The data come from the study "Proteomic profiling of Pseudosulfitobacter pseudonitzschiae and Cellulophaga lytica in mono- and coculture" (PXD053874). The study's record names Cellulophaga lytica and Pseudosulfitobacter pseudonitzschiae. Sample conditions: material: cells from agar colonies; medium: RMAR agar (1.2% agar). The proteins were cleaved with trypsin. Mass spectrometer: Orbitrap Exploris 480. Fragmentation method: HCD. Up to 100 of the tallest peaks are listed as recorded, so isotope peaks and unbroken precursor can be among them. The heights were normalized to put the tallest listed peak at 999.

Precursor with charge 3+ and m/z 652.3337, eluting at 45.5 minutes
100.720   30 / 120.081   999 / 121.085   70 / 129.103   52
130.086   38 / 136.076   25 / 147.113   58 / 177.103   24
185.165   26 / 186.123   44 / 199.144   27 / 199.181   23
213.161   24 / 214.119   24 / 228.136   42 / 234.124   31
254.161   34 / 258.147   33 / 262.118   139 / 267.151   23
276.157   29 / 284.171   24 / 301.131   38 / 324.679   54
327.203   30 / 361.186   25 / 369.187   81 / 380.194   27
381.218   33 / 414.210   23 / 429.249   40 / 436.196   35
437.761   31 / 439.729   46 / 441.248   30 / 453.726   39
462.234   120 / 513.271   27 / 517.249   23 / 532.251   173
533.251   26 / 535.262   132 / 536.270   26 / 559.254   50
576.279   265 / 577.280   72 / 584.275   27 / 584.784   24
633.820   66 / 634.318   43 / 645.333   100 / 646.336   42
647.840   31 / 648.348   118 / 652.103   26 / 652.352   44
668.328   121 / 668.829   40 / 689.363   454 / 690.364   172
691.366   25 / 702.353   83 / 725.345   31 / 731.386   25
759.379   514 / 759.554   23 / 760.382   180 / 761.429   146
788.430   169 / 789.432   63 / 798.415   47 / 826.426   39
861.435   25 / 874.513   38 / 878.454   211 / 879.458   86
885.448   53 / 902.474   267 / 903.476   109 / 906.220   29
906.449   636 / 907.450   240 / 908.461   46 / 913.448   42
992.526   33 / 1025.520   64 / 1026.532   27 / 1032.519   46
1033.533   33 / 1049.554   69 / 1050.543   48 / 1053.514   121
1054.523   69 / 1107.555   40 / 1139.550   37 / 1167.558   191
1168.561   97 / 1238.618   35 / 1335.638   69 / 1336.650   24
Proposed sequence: RPDYIGGFFNVINWEK (secure, 99%)
Elemental formula: C93H131N23O24 | Calculated mass: 1953.9737 Da | Precursor error: +2.8 ppm | Source protein: Superoxide dismutase (Celly_1246, F0RGP5) | Position in protein: 201-216 | Species: Cellulophaga lytica | Measured neutral mass: 1953.979 Da
Interpreted peaks: 120.081 Imm-F | 121.085 Imm-F isotope | 129.103 y1-H2O | 130.086 y1-NH3 | 136.076 Imm-Y | 147.113 y1 | 185.165 int. VI-CO | 186.123 int. NV-CO | 213.161 int. VI | 214.119 int. NV | 228.136 int. IN | 234.124 int. FN-CO | 254.161 b2 | 258.147 y2-H2O | 262.118 int. FN | 276.157 y2 | 301.131 int. NW | 327.203 int. NVI | 361.186 int. FNV | 369.187 b3 | 380.194 b7++ | 441.248 int. NVIN | 453.726 b8++ | 462.234 y3 | 532.251 b4 | 533.251 b4 isotope | 559.254 y4-NH3 | 576.279 y4 | 577.280 y4 isotope | 584.275 b10++ | 633.820 b11++ | 634.318 b11++ isotope | 645.333 b5 | 646.336 b5 isotope | 689.363 y5 | 690.364 y5 isotope | 691.366 y5 2nd isotope | 702.353 b6 | 731.386 a7 | 759.379 b7 | 760.382 b7 isotope | 788.430 y6 | 789.432 y6 isotope | 878.454 a8 | 879.458 a8 isotope | 885.448 y7-NH3 | 902.474 y7 | 903.476 y7 isotope | 906.449 b8 | 907.450 b8 isotope | 908.461 b8 2nd isotope | 1025.520 a9 | 1026.532 a9 isotope | 1032.519 y8-NH3 | 1049.554 y8 | 1053.514 b9 | 1054.523 b9 isotope | 1167.558 b10 | 1168.561 b10 isotope